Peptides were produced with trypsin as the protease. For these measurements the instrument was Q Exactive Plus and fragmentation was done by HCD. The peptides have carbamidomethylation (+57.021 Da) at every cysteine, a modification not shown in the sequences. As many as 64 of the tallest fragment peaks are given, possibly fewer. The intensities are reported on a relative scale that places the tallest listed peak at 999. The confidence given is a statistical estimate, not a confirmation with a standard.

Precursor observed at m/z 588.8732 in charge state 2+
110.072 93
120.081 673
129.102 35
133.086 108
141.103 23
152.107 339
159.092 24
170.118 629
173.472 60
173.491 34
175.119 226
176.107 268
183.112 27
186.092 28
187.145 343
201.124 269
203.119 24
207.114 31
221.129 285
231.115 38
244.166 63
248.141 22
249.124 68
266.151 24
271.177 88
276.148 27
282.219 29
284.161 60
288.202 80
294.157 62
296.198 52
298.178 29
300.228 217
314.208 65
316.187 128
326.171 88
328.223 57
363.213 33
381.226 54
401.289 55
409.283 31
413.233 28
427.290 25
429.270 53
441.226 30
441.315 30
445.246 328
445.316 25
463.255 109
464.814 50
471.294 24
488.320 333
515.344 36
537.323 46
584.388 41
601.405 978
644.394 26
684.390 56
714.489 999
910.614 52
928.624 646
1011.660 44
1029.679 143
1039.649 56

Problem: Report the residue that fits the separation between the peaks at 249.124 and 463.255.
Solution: Peak-to-peak difference 214.131; matches lysine (K) with hydroxyisobutyrylation, residue mass 214.132.

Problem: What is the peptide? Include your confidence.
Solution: FTK(hib)ILSLLR
Confidence: good, 90%
Competing matches: none found

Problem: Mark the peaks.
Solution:
y1: 175.119
y2: 288.202
y3: 401.289
y4: 488.320
y5: 601.405
y6: 714.489
y7: 928.624
y7^2: 464.814
y8: 1029.679
y8^2: 515.344
b2: 249.124
b3: 463.255
y2-NH3: 271.177
y4-NH3: 471.294
y7-H2O: 910.614
y8-H2O: 1011.660
b2-H2O: 231.115
b3-H2O: 445.246
a2: 221.129
internal LS-H2O: 183.112
internal LS: 201.124
internal ILS-H2O: 296.198
internal TK(hib)-H2O: 298.178
internal K(hib)I-CO: 300.228
internal ILS: 314.208
internal TK(hib): 316.187
internal K(hib)I: 328.223
internal ILSL: 427.290
internal TK(hib)I: 429.270
Imm-F: 120.081

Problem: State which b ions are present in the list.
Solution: b2 and b3.